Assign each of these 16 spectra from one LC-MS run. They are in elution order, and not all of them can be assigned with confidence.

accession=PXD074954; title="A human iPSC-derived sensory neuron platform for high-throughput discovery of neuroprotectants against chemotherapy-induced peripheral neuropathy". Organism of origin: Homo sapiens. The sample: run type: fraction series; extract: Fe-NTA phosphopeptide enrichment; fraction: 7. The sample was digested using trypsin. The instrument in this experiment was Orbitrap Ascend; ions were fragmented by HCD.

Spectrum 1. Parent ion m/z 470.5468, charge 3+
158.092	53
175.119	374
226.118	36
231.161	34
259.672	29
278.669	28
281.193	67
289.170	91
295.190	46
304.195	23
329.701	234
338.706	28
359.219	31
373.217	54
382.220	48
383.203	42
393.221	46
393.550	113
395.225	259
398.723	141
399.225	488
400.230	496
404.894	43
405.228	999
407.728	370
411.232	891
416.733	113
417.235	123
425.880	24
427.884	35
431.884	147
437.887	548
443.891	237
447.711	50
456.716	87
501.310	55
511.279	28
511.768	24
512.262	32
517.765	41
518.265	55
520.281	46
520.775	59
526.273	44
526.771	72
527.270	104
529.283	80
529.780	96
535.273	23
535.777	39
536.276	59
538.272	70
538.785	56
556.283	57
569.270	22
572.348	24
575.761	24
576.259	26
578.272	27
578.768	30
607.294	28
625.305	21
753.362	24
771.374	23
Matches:
1) [+304.2071]-RGAS[+79.9663]SS[+79.9663]PQR [probable, 95%]
Calculated monoisotopic mass: 1408.6186 Da
Protein: Serine/arginine repetitive matrix protein 1 (SRRM1, Q8IYB3)
Position in protein: 702-710
Assigned peaks: 175.12 is y1, 400.23 is y3, 231.16 is b1++, 259.67 is b2++, 295.19 is b3++, 158.09 is y1-NH3, 382.22 is y3-H2O, 383.20 is y3-NH3, 556.28 is y5-H3PO4, 501.31 is b2-NH3, 572.35 is b3-NH3, 329.70 is b4-H3PO4++, 373.22 is b5-H3PO4++, 456.72 is b6-H3PO4++, 569.27 is b8-H3PO4++, 437.89 is prec-H3PO4+++

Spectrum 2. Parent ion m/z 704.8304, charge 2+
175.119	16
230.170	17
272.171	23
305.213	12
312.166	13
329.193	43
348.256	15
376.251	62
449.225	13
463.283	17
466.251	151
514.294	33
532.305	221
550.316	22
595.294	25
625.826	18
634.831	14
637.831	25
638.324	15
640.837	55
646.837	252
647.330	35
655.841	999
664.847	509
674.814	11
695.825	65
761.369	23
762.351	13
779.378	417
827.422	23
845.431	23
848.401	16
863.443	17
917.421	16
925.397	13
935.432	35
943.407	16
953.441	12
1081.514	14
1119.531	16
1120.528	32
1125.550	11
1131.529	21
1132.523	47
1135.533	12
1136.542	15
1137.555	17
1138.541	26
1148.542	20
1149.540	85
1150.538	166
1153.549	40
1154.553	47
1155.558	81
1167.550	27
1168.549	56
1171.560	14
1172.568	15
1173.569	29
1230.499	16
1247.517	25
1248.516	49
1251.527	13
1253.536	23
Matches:
1) [+304.2071]-ASS[+79.9663]PSEHGPR [secure, 99%]
Calculated monoisotopic mass: 1407.6468 Da
Protein: Three-prime repair exonuclease 1 (TREX1, Q9NSU2)
Position in protein: 165-174
Assigned peaks: 175.12 is y1, 272.17 is y2, 329.19 is y3, 466.25 is y4, 595.29 is y5, 779.38 is y7, 376.25 is b1, 463.28 is b2, 943.41 is b6, 312.17 is y3-NH3, 449.23 is y4-NH3, 761.37 is y7-H2O, 762.35 is y7-NH3, 848.40 is y8-H3PO4, 935.43 is y9-H3PO4, 532.31 is b3-H3PO4, 845.43 is b6-H3PO4, 925.40 is b6-H2O, 348.26 is a1, 655.84 is prec-H3PO4++, 695.83 is prec-H2O++, 305.21 is cleaved tag

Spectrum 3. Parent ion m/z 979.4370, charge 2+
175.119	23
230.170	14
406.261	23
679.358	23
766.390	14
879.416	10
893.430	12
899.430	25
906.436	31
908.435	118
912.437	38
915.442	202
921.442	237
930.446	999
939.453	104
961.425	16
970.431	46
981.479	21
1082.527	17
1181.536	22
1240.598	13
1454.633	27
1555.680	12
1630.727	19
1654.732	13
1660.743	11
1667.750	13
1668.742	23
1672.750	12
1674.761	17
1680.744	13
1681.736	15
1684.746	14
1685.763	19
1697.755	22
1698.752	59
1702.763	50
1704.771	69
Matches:
1) [+304.2071]-TGSESSQTGTSTTS[+79.9663]SR [outside chance, 20%]
2) [+304.2071]-TGSESSQTGTS[+79.9663]TTSSR [outside chance, 20%]
3) [+304.2071]-TGSESSQTGTSTTSS[+79.9663]R [outside chance, 20%]
4) [+304.2071]-TGSESSQTGTST[+79.9663]TSSR [outside chance, 15%]
The peaks do not settle the modification site.
Assigned peaks for the first candidate: 175.12 is y1, 406.26 is b1, 679.36 is b4, 766.39 is b5, 981.48 is b7, 1082.53 is b8, 1240.60 is b10, 879.42 is y9-H3PO4, 1181.54 is y12-H3PO4, 1454.63 is y15-H3PO4, 1685.76 is b15-H3PO4, 930.45 is prec-H3PO4++, 970.43 is prec-H2O++

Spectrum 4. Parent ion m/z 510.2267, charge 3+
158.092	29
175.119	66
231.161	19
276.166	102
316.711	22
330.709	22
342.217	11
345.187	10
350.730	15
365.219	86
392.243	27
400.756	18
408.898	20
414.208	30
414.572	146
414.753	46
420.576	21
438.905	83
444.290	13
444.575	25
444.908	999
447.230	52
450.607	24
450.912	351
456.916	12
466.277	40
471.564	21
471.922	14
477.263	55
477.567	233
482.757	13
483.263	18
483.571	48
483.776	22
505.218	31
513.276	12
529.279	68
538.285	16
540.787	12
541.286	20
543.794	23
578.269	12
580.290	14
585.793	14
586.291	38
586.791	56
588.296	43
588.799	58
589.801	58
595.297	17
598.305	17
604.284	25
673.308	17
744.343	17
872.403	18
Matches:
1) [+304.2071]-RQAS[+79.9663]VC[+57.0215]S[+79.9663]TR [probable, 95%]
Calculated monoisotopic mass: 1527.6591 Da
Protein: Bridge-like lipid transfer protein family member 1 (BLTP1, Q2LD37)
Position in protein: 1309-1317
Assigned peaks: 175.12 is y1, 276.17 is y2, 231.16 is b1++, 330.71 is b3++, 414.21 is b4++, 158.09 is y1-NH3, 345.19 is y3-H3PO4, 505.22 is y4-H3PO4, 604.28 is y5-H3PO4, 365.22 is b4-H3PO4++, 414.75 is b5-H3PO4++, 578.27 is b7-H3PO4++, 477.57 is prec-H3PO4+++

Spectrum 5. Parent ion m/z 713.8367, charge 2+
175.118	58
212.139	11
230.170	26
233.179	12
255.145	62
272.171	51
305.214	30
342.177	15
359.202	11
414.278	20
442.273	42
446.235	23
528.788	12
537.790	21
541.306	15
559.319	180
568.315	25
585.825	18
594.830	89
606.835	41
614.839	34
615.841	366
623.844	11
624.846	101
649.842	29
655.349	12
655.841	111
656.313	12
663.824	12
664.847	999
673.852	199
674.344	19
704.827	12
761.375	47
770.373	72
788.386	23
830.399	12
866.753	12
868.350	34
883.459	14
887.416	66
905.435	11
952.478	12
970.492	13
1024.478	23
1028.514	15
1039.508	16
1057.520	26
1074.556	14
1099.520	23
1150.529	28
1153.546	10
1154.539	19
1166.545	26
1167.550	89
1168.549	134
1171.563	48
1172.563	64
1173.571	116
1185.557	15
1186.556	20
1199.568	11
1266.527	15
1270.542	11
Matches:
1) [+304.2071]-HGS[+79.9663]SDISSPR [secure, 98%]
Calculated monoisotopic mass: 1425.6574 Da
Protein: BUD13 homolog (BUD13, Q9BRD0)
Position in protein: 233-242
Assigned peaks: 175.12 is y1, 272.17 is y2, 359.20 is y3, 446.24 is y4, 559.32 is y5, 674.34 is y6, 761.38 is y7, 442.27 is b1, 868.35 is b5, 255.15 is y2-NH3, 342.18 is y3-NH3, 541.31 is y5-H2O, 830.40 is y8-H3PO4, 887.42 is y9-H3PO4, 568.32 is b3-H3PO4, 655.35 is b4-H3PO4, 770.37 is b5-H3PO4, 883.46 is b6-H3PO4, 970.49 is b7-H3PO4, 1057.52 is b8-H3PO4, 414.28 is a1, 664.85 is prec-H3PO4++, 704.83 is prec-H2O++, 305.21 is cleaved tag

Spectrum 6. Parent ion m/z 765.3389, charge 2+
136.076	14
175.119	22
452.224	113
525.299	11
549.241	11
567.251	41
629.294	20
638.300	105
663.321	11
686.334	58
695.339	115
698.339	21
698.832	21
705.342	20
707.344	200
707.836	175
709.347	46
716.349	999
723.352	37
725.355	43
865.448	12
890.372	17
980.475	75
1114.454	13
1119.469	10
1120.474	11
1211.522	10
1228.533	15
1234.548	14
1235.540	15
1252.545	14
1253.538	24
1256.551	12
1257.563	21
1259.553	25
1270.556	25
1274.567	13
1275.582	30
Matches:
1) [+304.2071]-GYS[+79.9663]DRDGYGR [secure, 99%]
Calculated monoisotopic mass: 1528.6632 Da
Protein: RNA-binding motif protein, X chromosome (RBMX, P38159)
Position in protein: 259-268
Assigned peaks: 175.12 is y1, 452.22 is y4, 567.25 is y5, 723.35 is y6, 525.30 is b2, 549.24 is y5-H2O, 705.34 is y6-H2O, 709.35 is b4-H3PO4, 865.45 is b5-H3PO4, 980.48 is b6-H3PO4, 629.29 is b9-H3PO4++, 716.35 is prec-H3PO4++, 136.08 is imm. Y

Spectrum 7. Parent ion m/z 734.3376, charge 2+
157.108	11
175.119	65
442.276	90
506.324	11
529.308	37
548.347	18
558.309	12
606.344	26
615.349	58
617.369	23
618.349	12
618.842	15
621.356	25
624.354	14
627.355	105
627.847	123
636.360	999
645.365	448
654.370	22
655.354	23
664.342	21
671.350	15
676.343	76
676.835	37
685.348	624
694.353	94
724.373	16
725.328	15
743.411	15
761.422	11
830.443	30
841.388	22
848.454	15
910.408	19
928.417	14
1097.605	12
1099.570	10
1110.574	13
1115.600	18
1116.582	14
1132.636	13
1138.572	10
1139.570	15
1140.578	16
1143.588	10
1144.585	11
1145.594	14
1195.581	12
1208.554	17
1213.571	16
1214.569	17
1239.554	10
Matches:
1) [+304.2071]-SRS[+79.9663]GS[+79.9663]SPGLR [uncertain, 45%]
2) [+304.2071]-SRS[+79.9663]GSS[+79.9663]PGLR [uncertain, 40%]
3) [+304.2071]-S[+79.9663]RSGS[+79.9663]SPGLR [outside chance, 5%]
The peaks do not settle the modification site.
Protein: Serine/arginine repetitive matrix protein 2 (SRRM2, Q9UQ35)
Position in protein: 1439-1448
Assigned peaks for the first candidate: 175.12 is y1, 442.28 is y4, 529.31 is y5, 548.35 is b2, 157.11 is y1-H2O, 655.35 is y7-H3PO4, 617.37 is b3-H3PO4, 841.39 is b5-H3PO4, 928.42 is b6-H3PO4, 1195.58 is b9-H3PO4, 685.35 is prec-H3PO4++, 725.33 is prec-H2O++

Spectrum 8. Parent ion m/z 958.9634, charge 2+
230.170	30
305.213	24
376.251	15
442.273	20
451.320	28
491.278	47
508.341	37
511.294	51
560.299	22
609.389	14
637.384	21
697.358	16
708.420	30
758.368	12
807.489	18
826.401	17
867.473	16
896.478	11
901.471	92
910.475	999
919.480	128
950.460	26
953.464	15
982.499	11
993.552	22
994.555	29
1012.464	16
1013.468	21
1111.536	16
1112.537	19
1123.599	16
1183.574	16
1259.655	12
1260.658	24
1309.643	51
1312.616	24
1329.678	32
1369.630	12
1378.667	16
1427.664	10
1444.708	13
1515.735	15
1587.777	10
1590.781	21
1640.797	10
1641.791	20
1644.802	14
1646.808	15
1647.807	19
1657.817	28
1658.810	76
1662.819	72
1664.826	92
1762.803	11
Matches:
1) [+304.2071]-ADS[+79.9663]HEGEVAEGK[+304.2071] [probable, 90%]
Calculated monoisotopic mass: 1915.9174 Da
Protein: Docking protein 1 (DOK1, Q99704)
Position in protein: 267-278
Assigned peaks: 451.32 is y1, 508.34 is y2, 637.38 is y3, 708.42 is y4, 807.49 is y5, 993.55 is y7, 1259.66 is y9, 376.25 is b1, 491.28 is b2, 560.30 is b3-H3PO4, 697.36 is b4-H3PO4, 826.40 is b5-H3PO4, 1012.46 is b7-H3PO4, 1111.54 is b8-H3PO4, 950.46 is prec-NH3++, 305.21 is cleaved tag, 1013.47 is b7-H3PO4 iso1, 1112.54 is b8-H3PO4 iso1

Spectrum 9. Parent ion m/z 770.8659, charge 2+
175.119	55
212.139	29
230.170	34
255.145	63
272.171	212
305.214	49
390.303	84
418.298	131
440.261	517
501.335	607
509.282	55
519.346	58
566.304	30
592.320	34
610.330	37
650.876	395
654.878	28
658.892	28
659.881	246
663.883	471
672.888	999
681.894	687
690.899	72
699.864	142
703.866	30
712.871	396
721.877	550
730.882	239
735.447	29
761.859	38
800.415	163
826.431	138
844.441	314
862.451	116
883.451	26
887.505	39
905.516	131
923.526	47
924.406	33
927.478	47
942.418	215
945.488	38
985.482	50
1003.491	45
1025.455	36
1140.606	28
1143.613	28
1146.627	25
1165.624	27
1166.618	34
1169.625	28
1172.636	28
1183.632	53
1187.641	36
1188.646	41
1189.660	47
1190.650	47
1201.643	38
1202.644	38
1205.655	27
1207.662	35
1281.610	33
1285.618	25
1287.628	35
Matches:
1) [+304.2071]-IT[+79.9663]PHTS[+79.9663]PAPR [favoured, 75%]
2) [+304.2071]-IT[+79.9663]PHT[+79.9663]SPAPR [outside chance, 25%]
The peaks do not settle the modification site.
Protein: PAN2-PAN3 deadenylation complex subunit PAN3 (PAN3, Q58A45)
Position in protein: 349-358
Assigned peaks for the first candidate: 175.12 is y1, 272.17 is y2, 440.26 is y4, 942.42 is y8, 418.30 is b1, 255.15 is y2-NH3, 509.28 is y5-H3PO4, 610.33 is y6-H3PO4, 844.44 is y8-H3PO4, 924.41 is y8-H2O, 1025.46 is y9-H3PO4, 501.34 is b2-H3PO4, 735.45 is b4-H3PO4, 1003.49 is b6-H3PO4, 390.30 is a1, 721.88 is prec-H3PO4++, 761.86 is prec-H2O++, 305.21 is cleaved tag

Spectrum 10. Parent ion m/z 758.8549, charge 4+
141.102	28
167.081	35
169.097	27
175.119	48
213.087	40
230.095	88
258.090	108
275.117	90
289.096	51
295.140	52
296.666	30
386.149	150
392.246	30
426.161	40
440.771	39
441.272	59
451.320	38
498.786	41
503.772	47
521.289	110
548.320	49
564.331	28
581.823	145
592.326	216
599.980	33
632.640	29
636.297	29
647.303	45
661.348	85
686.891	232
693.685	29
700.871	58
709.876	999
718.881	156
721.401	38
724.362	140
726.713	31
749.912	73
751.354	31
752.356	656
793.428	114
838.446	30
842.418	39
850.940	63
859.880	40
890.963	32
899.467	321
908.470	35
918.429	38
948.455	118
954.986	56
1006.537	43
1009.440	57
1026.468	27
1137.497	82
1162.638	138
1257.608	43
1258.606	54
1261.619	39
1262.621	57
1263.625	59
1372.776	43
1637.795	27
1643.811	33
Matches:
1) [+304.2071]-SEAC[+57.0215]PC[+57.0215]QPDSGS[+79.9663]PLPAEEEK[+304.2071]R [secure, 99%]
Calculated monoisotopic mass: 3031.3913 Da
Protein: Protein scribble homolog (SCRIB, Q14160)
Position in protein: 493-513
Assigned peaks: 175.12 is y1, 1162.64 is y7, 581.82 is y7++, 1372.78 is y9, 686.89 is y9++, 842.42 is y12++, 948.46 is y14++, 632.64 is y14+++, 392.25 is b1, 521.29 is b2, 592.33 is b3, 752.36 is b4, 1009.44 is b6, 1137.50 is b7, 721.40 is y10-H3PO4++, 749.91 is y11-H3PO4++, 793.43 is y12-H3PO4++, 850.94 is y13-H3PO4++, 899.47 is y14-H3PO4++, 564.33 is a3, 724.36 is a4, 141.10 is int. PA-CO, 169.10 is int. PA, 213.09 is int. PD, 230.10 is int. C[+57.0215]P-CO, 258.09 is int. C[+57.0215]P, 289.10 is int. C[+57.0215]Q, 386.15 is int. PC[+57.0215]Q

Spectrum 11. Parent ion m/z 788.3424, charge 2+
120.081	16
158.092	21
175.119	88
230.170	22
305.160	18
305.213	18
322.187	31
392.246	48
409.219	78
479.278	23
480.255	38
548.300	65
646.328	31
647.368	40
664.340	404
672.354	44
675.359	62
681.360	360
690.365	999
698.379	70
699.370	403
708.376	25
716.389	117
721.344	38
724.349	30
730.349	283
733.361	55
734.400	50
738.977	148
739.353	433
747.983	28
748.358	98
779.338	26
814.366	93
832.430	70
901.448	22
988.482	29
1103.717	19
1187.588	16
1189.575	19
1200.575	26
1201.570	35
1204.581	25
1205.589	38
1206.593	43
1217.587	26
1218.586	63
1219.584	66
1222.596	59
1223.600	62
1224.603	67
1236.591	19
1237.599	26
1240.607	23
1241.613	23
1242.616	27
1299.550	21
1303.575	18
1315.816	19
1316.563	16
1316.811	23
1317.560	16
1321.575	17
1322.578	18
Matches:
1) [+304.2071]-SSS[+79.9663]VS[+79.9663]PSASFR [probable, 95%]
Calculated monoisotopic mass: 1574.6704 Da
Protein: Transducin-like enhancer protein 4 (TLE4, Q04727)
Position in protein: 204-214
Assigned peaks: 175.12 is y1, 322.19 is y2, 409.22 is y3, 480.26 is y4, 664.34 is y6, 392.25 is b1, 479.28 is b2, 158.09 is y1-NH3, 305.16 is y2-NH3, 646.33 is y6-H2O, 733.36 is y7-H3PO4, 832.43 is y8-H3PO4, 548.30 is b3-H3PO4, 647.37 is b4-H3PO4, 814.37 is b5-H3PO4, 739.35 is prec-H3PO4++, 779.34 is prec-H2O++, 120.08 is imm. F, 305.21 is cleaved tag

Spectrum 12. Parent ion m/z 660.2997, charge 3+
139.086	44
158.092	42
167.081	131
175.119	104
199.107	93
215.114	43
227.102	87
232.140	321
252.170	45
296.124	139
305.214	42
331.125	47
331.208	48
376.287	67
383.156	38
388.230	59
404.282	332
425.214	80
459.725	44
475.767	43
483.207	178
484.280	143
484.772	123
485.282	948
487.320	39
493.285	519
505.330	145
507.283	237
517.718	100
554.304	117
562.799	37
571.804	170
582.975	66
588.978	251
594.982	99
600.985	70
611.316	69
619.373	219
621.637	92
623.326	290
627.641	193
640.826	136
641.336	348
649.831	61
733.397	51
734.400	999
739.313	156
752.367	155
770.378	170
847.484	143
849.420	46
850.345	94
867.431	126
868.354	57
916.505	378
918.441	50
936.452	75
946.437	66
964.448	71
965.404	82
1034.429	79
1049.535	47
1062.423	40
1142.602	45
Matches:
1) [+304.2071]-VTNDIS[+79.9663]PESS[+79.9663]PGVGR [secure, 98%]
Calculated monoisotopic mass: 1977.8771 Da
Protein: Pericentriolar material 1 protein (PCM1, Q15154)
Position in protein: 60-74
Assigned peaks: 175.12 is y1, 232.14 is y2, 331.21 is y3, 388.23 is y4, 485.28 is y5, 739.31 is y7, 868.35 is y8, 965.40 is y9, 483.21 is y9++, 404.28 is b1, 505.33 is b2, 619.37 is b3, 734.40 is b4, 847.48 is b5, 158.09 is y1-NH3, 215.11 is y2-NH3, 554.30 is y6-H3PO4, 641.34 is y7-H3PO4, 770.38 is y8-H3PO4, 850.35 is y8-H2O, 867.43 is y9-H3PO4, 1034.43 is y10-H3PO4, 517.72 is y10-H3PO4++, 487.32 is b2-H2O, 916.51 is b6-H3PO4, 1142.60 is b8-H3PO4, 376.29 is a1, 627.64 is prec-H3PO4+++, 199.11 is int. PE-CO, 227.10 is int. PE, 331.13 is int. TND, 305.21 is cleaved tag

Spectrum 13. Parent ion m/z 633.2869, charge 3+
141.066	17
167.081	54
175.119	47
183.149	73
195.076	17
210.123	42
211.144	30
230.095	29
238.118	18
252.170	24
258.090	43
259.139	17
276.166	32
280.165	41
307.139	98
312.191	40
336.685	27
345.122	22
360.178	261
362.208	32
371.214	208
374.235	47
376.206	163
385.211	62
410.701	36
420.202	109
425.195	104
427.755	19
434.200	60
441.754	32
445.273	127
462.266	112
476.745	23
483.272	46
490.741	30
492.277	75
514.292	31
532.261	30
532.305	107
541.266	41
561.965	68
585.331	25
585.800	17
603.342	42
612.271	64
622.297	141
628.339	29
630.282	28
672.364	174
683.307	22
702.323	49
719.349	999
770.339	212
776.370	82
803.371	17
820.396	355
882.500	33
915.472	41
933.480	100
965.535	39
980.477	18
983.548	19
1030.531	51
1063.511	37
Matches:
1) [+304.2071]-S[+79.9663]ASAS[+79.9663]PLTPC[+57.0215]SVTR [secure, 98%]
Calculated monoisotopic mass: 1896.8378 Da
Protein: MAP7 domain-containing protein 1 (MAP7D1, Q3KQU3)
Position in protein: 364-377
Assigned peaks: 175.12 is y1, 276.17 is y2, 462.27 is y4, 622.30 is y5, 719.35 is y6, 360.18 is y6++, 820.40 is y7, 410.70 is y7++, 933.48 is y8, 1030.53 is y9, 630.28 is b3, 259.14 is y2-NH3, 702.32 is y6-NH3, 803.37 is y7-NH3, 915.47 is y8-H2O, 585.80 is y11-H3PO4++, 445.27 is b2-H3PO4, 532.31 is b3-H3PO4, 612.27 is b3-H2O, 603.34 is b4-H3PO4, 683.31 is b4-H2O, 770.34 is b5-H3PO4, 980.48 is b7-H3PO4, 183.15 is int. PL-CO, 211.14 is int. PL, 230.10 is int. PC[+57.0215]-CO, 258.09 is int. PC[+57.0215], 312.19 is int. PLT, 345.12 is int. PC[+57.0215]S

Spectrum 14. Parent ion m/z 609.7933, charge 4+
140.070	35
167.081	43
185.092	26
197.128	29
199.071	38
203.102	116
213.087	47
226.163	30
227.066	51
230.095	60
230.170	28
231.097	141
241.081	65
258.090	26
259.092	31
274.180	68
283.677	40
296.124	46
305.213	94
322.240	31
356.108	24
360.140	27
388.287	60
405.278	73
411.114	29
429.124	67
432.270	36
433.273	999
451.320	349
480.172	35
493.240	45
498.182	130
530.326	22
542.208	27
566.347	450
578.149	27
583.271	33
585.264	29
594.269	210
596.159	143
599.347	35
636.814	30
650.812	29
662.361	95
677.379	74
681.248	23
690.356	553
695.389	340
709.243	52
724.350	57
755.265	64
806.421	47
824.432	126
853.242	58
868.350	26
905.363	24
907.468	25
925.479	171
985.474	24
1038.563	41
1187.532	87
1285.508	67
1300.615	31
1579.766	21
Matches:
1) [+304.2071]-QPC[+57.0215]PS[+79.9663]ESDIITEEDK[+304.2071] [probable, 95%]
Calculated monoisotopic mass: 2435.1424 Da
Protein: PC4 and SFRS1-interacting protein (PSIP1, O75475)
Position in protein: 202-216
Assigned peaks: 451.32 is y1, 226.16 is y1++, 566.35 is y2, 283.68 is y2++, 695.39 is y3, 824.43 is y4, 925.48 is y5, 1038.56 is y6, 433.27 is b1, 530.33 is b2, 690.36 is b3, 1285.51 is b8, 677.38 is y3-H2O, 806.42 is y4-H2O, 907.47 is y5-H2O, 985.47 is b6-H3PO4, 1187.53 is b8-H3PO4, 1300.62 is b9-H3PO4, 405.28 is a1, 662.36 is a3, 203.10 is int. TE-CO, 213.09 is int. TE-H2O, 230.10 is int. PC[+57.0215]-CO, 231.10 is int. TE, 241.08 is int. EE-H2O, 258.09 is int. PC[+57.0215], 259.09 is int. EE, 360.14 is int. TEE, 596.16 is int. PS[+79.9663]ESD, 709.24 is int. PS[+79.9663]ESDI, 305.21 is cleaved tag

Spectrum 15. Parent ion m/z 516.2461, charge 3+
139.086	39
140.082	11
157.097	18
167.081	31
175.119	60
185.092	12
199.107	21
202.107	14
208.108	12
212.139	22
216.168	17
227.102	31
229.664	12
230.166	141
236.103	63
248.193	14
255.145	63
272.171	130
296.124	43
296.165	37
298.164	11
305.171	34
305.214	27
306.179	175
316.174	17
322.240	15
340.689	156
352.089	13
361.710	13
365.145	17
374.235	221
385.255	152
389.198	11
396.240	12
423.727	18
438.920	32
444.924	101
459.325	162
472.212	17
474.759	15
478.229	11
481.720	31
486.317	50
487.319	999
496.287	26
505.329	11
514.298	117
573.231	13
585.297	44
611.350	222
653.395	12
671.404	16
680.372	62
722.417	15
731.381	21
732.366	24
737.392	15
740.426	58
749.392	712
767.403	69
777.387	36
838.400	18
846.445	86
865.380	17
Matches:
1) [+304.2071]-S[+79.9663]LPSS[+79.9663]PELPR [secure, 99%]
Calculated monoisotopic mass: 1545.7166 Da
Protein: Dual specificity testis-specific protein kinase 1 (TESK1, Q15569)
Position in protein: 437-446
Assigned peaks: 175.12 is y1, 272.17 is y2, 385.26 is y3, 514.30 is y4, 611.35 is y5, 306.18 is y5++, 865.38 is y7, 481.72 is y8++, 472.21 is b1, 585.30 is b2, 255.15 is y2-NH3, 496.29 is y4-H2O, 680.37 is y6-H3PO4, 340.69 is y6-H3PO4++, 767.40 is y7-H3PO4, 487.32 is b2-H3PO4, 671.40 is b4-H3PO4, 838.40 is b5-H3PO4, 157.10 is int. PS-CO, 167.08 is int. PS-H2O, 185.09 is int. PS, 199.11 is int. PE-CO, 227.10 is int. PE, 352.09 is int. PSS[+79.9663], 305.21 is cleaved tag

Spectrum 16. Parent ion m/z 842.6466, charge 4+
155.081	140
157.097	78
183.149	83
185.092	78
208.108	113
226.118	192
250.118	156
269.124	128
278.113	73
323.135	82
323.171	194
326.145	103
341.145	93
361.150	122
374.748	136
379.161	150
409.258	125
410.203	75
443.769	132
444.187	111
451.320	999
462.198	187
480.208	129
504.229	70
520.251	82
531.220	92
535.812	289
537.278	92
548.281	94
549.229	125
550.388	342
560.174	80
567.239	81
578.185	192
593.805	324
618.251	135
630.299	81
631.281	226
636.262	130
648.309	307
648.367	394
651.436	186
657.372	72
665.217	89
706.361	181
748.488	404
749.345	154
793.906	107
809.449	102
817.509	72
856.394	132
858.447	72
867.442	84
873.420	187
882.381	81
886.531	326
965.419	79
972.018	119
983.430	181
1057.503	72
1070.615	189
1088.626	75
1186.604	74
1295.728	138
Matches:
1) [+42.0106]-SS[+79.9663]PTTSSLDTPLPGNGPPQPGAPSSS[+79.9663]PTVK[+304.2071] [favoured, 65%]
2) [+42.0106]-SSPT[+79.9663]TSSLDTPLPGNGPPQPGAPSSS[+79.9663]PTVK[+304.2071] [outside chance, 5%]
The peaks do not settle the modification site.
Assigned peaks for the first candidate: 451.32 is y1, 550.39 is y2, 651.44 is y3, 748.49 is y4, 374.75 is y4++, 1186.60 is y8, 593.81 is y8++, 706.36 is y11++, 867.44 is y14++, 817.51 is y5-H3PO4, 409.26 is y5-H3PO4++, 1088.63 is y8-H3PO4, 657.37 is y11-H3PO4++, 578.19 is b5-H2O, 665.22 is b6-H2O, 226.12 is int. PGA, 269.12 is int. PGN, 323.17 is int. PPQ, 326.15 is int. PGNG, 410.20 is int. PGAPS, 520.25 is int. PGNGPP, 548.28 is int. PPQPGA